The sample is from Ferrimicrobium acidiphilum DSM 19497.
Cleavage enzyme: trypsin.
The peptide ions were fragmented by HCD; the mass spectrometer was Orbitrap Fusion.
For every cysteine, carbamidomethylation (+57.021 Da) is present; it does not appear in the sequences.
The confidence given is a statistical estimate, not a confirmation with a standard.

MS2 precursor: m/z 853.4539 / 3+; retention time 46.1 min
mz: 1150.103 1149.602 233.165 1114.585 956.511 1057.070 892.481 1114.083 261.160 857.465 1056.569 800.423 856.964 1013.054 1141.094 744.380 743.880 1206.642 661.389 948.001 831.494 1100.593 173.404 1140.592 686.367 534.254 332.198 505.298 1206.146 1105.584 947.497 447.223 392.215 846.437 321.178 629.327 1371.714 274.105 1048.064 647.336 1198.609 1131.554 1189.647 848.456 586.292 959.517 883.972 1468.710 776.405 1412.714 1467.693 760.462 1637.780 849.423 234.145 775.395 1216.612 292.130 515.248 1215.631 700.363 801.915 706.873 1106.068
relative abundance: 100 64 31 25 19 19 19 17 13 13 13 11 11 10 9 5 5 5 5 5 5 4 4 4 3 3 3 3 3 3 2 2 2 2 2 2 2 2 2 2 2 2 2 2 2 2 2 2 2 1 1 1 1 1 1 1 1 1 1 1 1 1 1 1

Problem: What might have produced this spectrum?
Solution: FIADSLQAIIDRDGPDAVGVIASSK
Confidence in the match: 99%
Alternatives: nothing close

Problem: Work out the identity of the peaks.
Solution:
a2: 233.17
y2: 234.15
b2: 261.16
internal ADS: 274.11
y3: 321.18
b3: 332.20
y4: 392.22
b4: 447.22
y5: 505.30
b5: 534.25
b6-H2O: 629.33
b6: 647.34
y7: 661.39
y14++: 686.37
y15++: 743.88
y15++ isotope: 744.38
y8: 760.46
b7: 775.40
y16++: 800.42
y9: 831.49
b8: 846.44
y17-NH3++: 848.46
y17++: 856.96
y17++ isotope: 857.47
y18-NH3++: 883.97
y18++: 892.48
y19-NH3++: 948.00
y19++: 956.51
b9: 959.52
y20++: 1013.05
y21-NH3++: 1048.06
y21++: 1056.57
y21++ isotope: 1057.07
y12: 1100.59
y22++: 1114.08
y22++ isotope: 1114.59
y23-H2O++: 1140.59
y23-NH3++: 1141.09
y23++: 1149.60
y23++ isotope: 1150.10
y24++: 1206.15
y24++ isotope: 1206.64
y13: 1215.63
y14: 1371.71